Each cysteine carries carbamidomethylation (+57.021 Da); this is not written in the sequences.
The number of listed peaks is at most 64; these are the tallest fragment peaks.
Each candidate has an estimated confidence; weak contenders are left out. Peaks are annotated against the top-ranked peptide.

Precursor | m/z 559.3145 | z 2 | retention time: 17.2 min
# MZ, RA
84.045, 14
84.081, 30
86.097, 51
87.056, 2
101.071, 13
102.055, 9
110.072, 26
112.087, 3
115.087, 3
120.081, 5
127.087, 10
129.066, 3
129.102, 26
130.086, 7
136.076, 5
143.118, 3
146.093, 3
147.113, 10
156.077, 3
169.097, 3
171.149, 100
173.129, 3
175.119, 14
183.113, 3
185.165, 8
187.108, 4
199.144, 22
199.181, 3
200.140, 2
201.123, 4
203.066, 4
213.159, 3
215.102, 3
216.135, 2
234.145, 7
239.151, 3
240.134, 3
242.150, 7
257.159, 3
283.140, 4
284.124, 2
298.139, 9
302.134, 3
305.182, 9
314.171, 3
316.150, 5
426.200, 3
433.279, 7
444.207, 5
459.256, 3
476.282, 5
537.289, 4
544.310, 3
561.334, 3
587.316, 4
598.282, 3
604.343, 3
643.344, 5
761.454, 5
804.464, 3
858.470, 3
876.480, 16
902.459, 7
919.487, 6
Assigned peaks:
* 84.05 = immonium Q-NH3
* 84.08 = immonium K-NH3
* 86.10 = immonium L/I
* 101.07 = immonium Q
* 115.09 = a1
* 129.10 = y1-H2O
* 130.09 = y1-NH3
* 147.11 = y1
* 216.14 = y2-H2O
* 234.15 = y2
* 242.15 = b2
* 284.12 = int VDS-H2O
* 298.14 = int DSL-H2O
* 302.13 = int VDS
* 305.18 = y3
* 316.15 = int DSL
* 426.20 = b4-H2O
* 433.28 = y4
* 444.21 = b4
* 544.31 = y5-NH3
* 561.33 = y5
* 761.45 = y7
* 858.47 = y8-H2O
* 876.48 = y8
Peptide: (carb)-VVDSLQKASK - likely or VVDSLQK(carb)ASK - long shot

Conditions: The proteins had been digested by trypsin. MS/MS fragmentation: HCD.